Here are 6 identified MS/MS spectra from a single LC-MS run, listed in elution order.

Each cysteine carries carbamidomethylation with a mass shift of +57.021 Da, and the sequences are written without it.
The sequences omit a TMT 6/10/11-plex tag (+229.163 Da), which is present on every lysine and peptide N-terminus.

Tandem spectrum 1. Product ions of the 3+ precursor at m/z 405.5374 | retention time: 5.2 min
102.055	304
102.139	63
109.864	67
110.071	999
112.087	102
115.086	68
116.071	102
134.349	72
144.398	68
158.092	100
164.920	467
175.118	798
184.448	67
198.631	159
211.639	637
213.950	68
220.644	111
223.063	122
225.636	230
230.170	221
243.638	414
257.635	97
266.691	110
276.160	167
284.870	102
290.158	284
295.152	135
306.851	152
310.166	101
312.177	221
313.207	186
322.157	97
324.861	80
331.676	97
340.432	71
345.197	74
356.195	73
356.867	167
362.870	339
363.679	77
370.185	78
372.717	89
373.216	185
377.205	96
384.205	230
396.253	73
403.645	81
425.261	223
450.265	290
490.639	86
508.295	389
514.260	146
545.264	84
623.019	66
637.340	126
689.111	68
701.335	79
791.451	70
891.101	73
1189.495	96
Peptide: M[Oxidation]HEM[Oxidation]LHR 0.99
Formula: C47[13C]4H84N15[15N]O14S2; Cleavages seen: 6 of 6; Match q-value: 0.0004; Neutral mass: 1213.590 Da
Annotation:
| m/z | ion |
|---|---|
| 175.12 | y1 |
| 312.18 | y2 |
| 425.26 | y3 |
| 701.34 | y5 |
| 377.21 | b1 |
| 514.26 | b2 |
| 257.64 | b2++ |
| 322.16 | b3++ |
| 158.09 | y1-NH3 |
| 295.15 | y2-NH3 |
| 508.30 | y4-CH4SO |
| 637.34 | y5-CH4SO |
| 450.27 | b2-CH4SO |
| 384.21 | prec-CH4SO+++ |
| 102.06 | Imm-E |
| 110.07 | Imm-H |
| 112.09 | Imm-R-NH3 |
| 230.17 | intact tag |

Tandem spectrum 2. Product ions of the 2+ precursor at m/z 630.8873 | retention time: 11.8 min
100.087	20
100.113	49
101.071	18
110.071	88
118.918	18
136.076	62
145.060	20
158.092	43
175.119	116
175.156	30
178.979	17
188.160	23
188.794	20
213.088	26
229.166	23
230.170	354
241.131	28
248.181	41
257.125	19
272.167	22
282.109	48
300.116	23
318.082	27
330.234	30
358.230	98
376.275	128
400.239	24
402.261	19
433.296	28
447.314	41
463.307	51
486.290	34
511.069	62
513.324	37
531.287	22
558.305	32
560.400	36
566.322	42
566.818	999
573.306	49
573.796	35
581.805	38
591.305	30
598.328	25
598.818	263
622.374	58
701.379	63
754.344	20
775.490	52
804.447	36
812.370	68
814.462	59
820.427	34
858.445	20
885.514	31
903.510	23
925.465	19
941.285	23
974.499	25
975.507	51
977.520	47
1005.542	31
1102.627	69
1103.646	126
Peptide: QQSQLAK 0.90
Formula: C49[13C]8H99N13[15N]2O16; Cleavages seen: 5 of 6; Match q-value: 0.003; Neutral mass: 1259.760 Da
Annotation:
| m/z | ion |
|---|---|
| 376.28 | y1 |
| 447.31 | y2 |
| 560.40 | y3 |
| 775.49 | y5 |
| 358.23 | b1 |
| 486.29 | b2 |
| 701.38 | b4 |
| 814.46 | b5 |
| 885.51 | b6 |
| 330.23 | a1 |
| 622.37 | prec-NH3++ |
| 101.07 | Imm-Q |
| 230.17 | intact tag |

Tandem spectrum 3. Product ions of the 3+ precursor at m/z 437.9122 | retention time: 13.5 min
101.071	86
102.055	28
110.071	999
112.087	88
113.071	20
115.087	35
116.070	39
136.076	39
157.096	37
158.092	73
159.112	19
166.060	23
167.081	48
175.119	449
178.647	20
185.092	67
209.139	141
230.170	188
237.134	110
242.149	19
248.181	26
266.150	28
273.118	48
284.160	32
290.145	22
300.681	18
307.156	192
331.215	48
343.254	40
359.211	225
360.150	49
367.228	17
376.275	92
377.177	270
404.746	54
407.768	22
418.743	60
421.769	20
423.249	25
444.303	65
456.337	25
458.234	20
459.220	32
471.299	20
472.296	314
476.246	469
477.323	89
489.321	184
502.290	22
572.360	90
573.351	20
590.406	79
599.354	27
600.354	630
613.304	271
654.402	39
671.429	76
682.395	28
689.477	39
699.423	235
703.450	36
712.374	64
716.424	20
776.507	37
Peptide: ELQVHVSDR 0.99
Formula: C53[13C]4H95N16[15N]O18; Cleavages seen: 8 of 8; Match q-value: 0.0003; Neutral mass: 1310.715 Da
Annotation:
| m/z | ion |
|---|---|
| 175.12 | y1 |
| 290.15 | y2 |
| 377.18 | y3 |
| 476.25 | y4 |
| 613.30 | y5 |
| 307.16 | y5++ |
| 712.37 | y6 |
| 359.21 | b1 |
| 472.30 | b2 |
| 600.35 | b3 |
| 699.42 | b4 |
| 418.74 | b5++ |
| 158.09 | y1-NH3 |
| 273.12 | y2-NH3 |
| 360.15 | y3-NH3 |
| 458.23 | y4-H2O |
| 459.22 | y4-NH3 |
| 682.40 | b4-NH3 |
| 331.22 | a1 |
| 444.30 | a2 |
| 572.36 | a3 |
| 671.43 | a4 |
| 209.14 | int. VH-CO |
| 237.13 | int. VH |
| 242.15 | int. LQ |
| 101.07 | Imm-Q |
| 102.06 | Imm-E |
| 110.07 | Imm-H |
| 112.09 | Imm-R-NH3 |
| 230.17 | intact tag |

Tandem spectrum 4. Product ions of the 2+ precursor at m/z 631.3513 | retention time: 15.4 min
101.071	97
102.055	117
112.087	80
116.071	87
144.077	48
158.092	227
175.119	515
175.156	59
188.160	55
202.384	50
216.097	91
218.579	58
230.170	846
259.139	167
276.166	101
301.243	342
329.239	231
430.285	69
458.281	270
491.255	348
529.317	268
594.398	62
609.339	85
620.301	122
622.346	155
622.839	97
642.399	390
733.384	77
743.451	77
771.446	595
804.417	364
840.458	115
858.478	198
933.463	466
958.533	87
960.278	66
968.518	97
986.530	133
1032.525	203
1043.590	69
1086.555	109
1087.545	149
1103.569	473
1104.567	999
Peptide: VEALESQTR 0.99
Formula: C50[13C]4H93N14[15N]O19; Cleavages seen: 8 of 8; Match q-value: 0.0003; Neutral mass: 1260.688 Da
Annotation:
| m/z | ion |
|---|---|
| 175.12 | y1 |
| 276.17 | y2 |
| 491.26 | y4 |
| 620.30 | y5 |
| 733.38 | y6 |
| 804.42 | y7 |
| 933.46 | y8 |
| 329.24 | b1 |
| 458.28 | b2 |
| 529.32 | b3 |
| 642.40 | b4 |
| 771.45 | b5 |
| 858.48 | b6 |
| 986.53 | b7 |
| 158.09 | y1-NH3 |
| 259.14 | y2-NH3 |
| 840.46 | b6-H2O |
| 968.52 | b7-H2O |
| 301.24 | a1 |
| 430.29 | a2 |
| 743.45 | a5 |
| 958.53 | a7 |
| 622.35 | prec-H2O++ |
| 622.84 | prec-NH3++ |
| 216.10 | int. SQ |
| 101.07 | Imm-Q |
| 102.06 | Imm-E |
| 112.09 | Imm-R-NH3 |
| 230.17 | intact tag |

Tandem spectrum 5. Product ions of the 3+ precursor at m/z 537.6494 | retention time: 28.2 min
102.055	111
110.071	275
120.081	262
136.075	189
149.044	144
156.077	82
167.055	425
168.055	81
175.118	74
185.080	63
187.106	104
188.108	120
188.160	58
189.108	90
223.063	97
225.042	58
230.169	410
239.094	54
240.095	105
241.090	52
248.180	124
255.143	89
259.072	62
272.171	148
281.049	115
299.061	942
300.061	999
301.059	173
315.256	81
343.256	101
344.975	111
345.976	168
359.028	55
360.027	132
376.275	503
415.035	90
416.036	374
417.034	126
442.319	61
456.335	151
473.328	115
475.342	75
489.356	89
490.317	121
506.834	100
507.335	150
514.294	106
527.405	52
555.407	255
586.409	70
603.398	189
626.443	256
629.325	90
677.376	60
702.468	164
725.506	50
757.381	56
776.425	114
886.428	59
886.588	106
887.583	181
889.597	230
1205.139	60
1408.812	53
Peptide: LIVAVEQDEIPR 0.99
Formula: C69[13C]4H124N17[15N]O22; Cleavages seen: 10 of 11; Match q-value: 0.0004; Neutral mass: 1609.926 Da
Annotation:
| m/z | ion |
|---|---|
| 175.12 | y1 |
| 272.17 | y2 |
| 514.29 | y4 |
| 629.33 | y5 |
| 757.38 | y6 |
| 886.43 | y7 |
| 343.26 | b1 |
| 456.34 | b2 |
| 555.41 | b3 |
| 626.44 | b4 |
| 725.51 | b5 |
| 255.14 | y2-NH3 |
| 315.26 | a1 |
| 527.41 | a3 |
| 102.06 | Imm-E |
| 230.17 | intact tag |

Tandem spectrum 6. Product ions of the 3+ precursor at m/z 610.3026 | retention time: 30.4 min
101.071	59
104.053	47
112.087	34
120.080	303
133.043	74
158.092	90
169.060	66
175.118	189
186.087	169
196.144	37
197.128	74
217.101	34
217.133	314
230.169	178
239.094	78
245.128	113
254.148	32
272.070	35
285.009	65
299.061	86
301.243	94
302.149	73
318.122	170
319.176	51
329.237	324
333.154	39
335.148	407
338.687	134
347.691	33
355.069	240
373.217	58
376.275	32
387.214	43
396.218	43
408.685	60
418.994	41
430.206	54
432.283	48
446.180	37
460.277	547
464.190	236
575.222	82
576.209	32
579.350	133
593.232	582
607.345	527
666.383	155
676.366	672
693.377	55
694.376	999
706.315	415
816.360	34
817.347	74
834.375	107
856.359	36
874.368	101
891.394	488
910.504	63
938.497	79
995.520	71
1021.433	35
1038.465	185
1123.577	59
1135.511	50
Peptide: VMFSPFGQIEECR 0.99
Formula: C78[13C]4H126N19[15N]O23S2; Cleavages seen: 12 of 12; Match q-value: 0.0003; Neutral mass: 1827.886 Da
Annotation:
| m/z | ion |
|---|---|
| 175.12 | y1 |
| 335.15 | y2 |
| 464.19 | y3 |
| 593.23 | y4 |
| 706.32 | y5 |
| 834.38 | y6 |
| 891.39 | y7 |
| 1038.47 | y8 |
| 1135.51 | y9 |
| 329.24 | b1 |
| 460.28 | b2 |
| 607.35 | b3 |
| 694.38 | b4 |
| 938.50 | b6 |
| 995.52 | b7 |
| 1123.58 | b8 |
| 158.09 | y1-NH3 |
| 318.12 | y2-NH3 |
| 446.18 | y3-H2O |
| 575.22 | y4-H2O |
| 576.21 | y4-NH3 |
| 816.36 | y6-H2O |
| 817.35 | y6-NH3 |
| 408.69 | y6-H2O++ |
| 874.37 | y7-NH3 |
| 1021.43 | y8-NH3 |
| 676.37 | b4-H2O |
| 301.24 | a1 |
| 432.28 | a2 |
| 579.35 | a3 |
| 666.38 | a4 |
| 910.50 | a6 |
| 186.09 | int. GQ |
| 217.13 | int. PF-CO |
| 245.13 | int. PF |
| 302.15 | int. PFG |
| 333.15 | int. FGQ |
| 430.21 | int. PFGQ |
| 101.07 | Imm-Q |
| 104.05 | Imm-M |
| 112.09 | Imm-R-NH3 |
| 120.08 | Imm-F |
| 133.04 | Imm-C(cam) |
| 230.17 | intact tag |

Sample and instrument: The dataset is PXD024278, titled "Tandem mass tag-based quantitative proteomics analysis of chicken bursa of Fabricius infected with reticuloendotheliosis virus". The origin of the sample is Gallus gallus. Sample conditions: strain: specific-pathogen-free chicken; material: bursa of Fabricius; fraction: 5. The peptides result from digestion with trypsin. Instrument = Q Exactive Plus; fragmentation = HCD.